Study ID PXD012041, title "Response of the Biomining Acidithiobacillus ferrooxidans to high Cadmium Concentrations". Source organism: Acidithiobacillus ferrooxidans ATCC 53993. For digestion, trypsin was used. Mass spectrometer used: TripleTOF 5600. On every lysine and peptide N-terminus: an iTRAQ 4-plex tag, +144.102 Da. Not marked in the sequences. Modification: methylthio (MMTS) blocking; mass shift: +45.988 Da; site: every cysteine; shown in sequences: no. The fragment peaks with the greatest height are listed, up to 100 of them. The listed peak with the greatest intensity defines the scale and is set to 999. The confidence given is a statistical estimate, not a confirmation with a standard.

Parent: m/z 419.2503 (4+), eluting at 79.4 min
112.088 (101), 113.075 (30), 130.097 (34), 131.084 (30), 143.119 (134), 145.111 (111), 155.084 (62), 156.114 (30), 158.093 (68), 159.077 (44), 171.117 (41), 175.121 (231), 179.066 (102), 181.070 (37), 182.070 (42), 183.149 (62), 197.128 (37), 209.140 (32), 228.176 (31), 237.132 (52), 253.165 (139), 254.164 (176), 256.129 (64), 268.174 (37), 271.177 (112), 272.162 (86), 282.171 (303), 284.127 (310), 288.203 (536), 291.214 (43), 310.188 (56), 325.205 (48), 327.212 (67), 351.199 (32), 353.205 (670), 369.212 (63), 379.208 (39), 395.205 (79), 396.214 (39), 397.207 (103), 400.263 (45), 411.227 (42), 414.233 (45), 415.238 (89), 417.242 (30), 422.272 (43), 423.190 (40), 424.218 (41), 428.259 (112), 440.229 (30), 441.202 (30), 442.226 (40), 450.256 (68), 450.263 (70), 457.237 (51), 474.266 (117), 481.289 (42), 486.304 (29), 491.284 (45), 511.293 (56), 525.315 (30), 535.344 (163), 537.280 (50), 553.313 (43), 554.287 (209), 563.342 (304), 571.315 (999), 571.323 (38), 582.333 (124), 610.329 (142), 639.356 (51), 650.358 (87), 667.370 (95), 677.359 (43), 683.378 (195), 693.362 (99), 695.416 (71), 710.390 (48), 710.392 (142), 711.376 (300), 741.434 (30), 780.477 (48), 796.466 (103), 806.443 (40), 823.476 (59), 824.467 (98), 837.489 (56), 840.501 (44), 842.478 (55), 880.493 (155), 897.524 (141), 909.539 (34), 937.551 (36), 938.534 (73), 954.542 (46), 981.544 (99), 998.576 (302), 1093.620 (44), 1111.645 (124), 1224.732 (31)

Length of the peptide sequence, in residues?
14 residues.

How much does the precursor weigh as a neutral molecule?
The neutral mass is 1672.972 Da, from (m/z − 1.00728) × 4.

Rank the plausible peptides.
HAPLLTGLRPGELR
Confidence in the match: 0.99
Other possibilities: none in contention

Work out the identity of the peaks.
y1+ +R = 175.121 | y2+ +L = 288.203 | y3+ +E = 417.242 | y4+ +G = 474.266 | y5+ +P = 571.323 | y7+ +LR = 840.501 | y8+ +G = 897.524 | y9+ +T = 998.576 | y10+ +L = 1111.645 | y11+ +L = 1224.732 | b1+ +H = 282.171 | b2+ +A = 353.205 | b3+ +P = 450.256 | b4+ +L = 563.342 | y1-NH3+ = 158.093 | y2-NH3+ = 271.177 | y4-NH3+ = 457.237 | y5-H2O+ = 553.313 | y5-NH3+ = 554.287 | y6-NH3+ = 710.392 | y7-NH3+ = 823.476 | y8-NH3+ = 880.493 | y9-NH3+ = 981.544 | y9-NH3++ = 491.284 | b13-H2O++ = 741.434 | a2+ = 325.205 | a4+ = 535.344 | int LTG = 272.162 | int GLR = 327.212 | int PGEL = 397.207 | int TGLR = 428.259 | imm. R-NH3 = 112.088

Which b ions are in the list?
b1, b2, b3 and b4.

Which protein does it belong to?
ATP synthase epsilon chain (atpC, Q587Q3), residues 39 to 52.

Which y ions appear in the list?
y1, y2, y3, y4, y5, y7, y8, y9, y10 and y11.

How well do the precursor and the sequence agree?
Referenced to the computed m/z of 419.2537, the error is -8.2 ppm.